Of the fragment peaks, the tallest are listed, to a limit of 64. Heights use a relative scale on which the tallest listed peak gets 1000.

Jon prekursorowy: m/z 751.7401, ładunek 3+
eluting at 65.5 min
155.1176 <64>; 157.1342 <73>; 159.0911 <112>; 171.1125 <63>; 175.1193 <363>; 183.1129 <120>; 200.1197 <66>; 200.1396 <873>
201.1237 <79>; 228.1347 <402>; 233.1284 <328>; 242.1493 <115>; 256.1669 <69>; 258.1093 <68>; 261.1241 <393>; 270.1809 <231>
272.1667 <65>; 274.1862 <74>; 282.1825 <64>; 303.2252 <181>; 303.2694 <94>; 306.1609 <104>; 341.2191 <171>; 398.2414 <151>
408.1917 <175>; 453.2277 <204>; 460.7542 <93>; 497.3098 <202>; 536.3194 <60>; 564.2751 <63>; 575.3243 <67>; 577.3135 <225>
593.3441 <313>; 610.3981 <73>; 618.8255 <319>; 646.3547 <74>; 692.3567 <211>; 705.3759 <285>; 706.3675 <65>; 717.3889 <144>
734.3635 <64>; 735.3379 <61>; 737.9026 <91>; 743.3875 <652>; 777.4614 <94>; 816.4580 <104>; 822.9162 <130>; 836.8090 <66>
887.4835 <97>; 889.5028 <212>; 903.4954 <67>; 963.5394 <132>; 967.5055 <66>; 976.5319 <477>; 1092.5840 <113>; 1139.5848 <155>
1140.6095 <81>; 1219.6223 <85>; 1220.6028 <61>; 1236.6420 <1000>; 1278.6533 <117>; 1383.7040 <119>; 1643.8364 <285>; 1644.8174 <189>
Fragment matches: 175.1193 is y1 +R | 306.1609 is y2 +M | 577.3135 is y4 +SK(prop) | 705.3759 is y5 +Q | 889.5028 is y6 +K(prop) | 976.5319 is y7 +S | 1139.5848 is y8 +Y | 1236.6420 is y9 +P | 618.8255 is y9++ | 1383.7040 is y10 +F | 692.3567 is y10++ | 1643.8364 is y12 +PY | 228.1347 is b2 +NI | 341.2191 is b3 +I | 398.2414 is b4 +G | 497.3098 is b5 +V | 610.3981 is b6 +I | 1219.6223 is y9-NH3 | 200.1396 is a2 | 171.1125 is IG internal | 233.1284 is PY-CO internal | 261.1241 is PY internal | 270.1809 is IGV internal | 408.1917 is PYF internal
Interpretation: NIIGVIPYFPYSK(prop)QSK(prop)MR (90%)
PTMs: propionylation on K13 and propionylation on K16 | Chemical formula: C106H165N25O27S | Monoisotopic mass: 2252.2027 Da | Mass error: -1.9 ppm | Intensity explained: 60% | Bonds covered: 14 of 17 | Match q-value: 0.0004 | Source protein: Phosphoribosyl pyrophosphate synthase-associated protein 1 (PRPSAP1, Q14558) | Residues: 91-108 | Observed mass: 2252.198 Da | Order not shown by the fragments: N1-I2, P7-Y8, S15-K16

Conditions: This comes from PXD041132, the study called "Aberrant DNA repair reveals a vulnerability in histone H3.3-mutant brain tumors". The specimen is from Homo sapiens. Sample conditions: strain: U2OS; material: cells (histone gel bands from total extract). Protease used: trypsin. The spectra come from Q Exactive HF, and fragmentation was by HCD.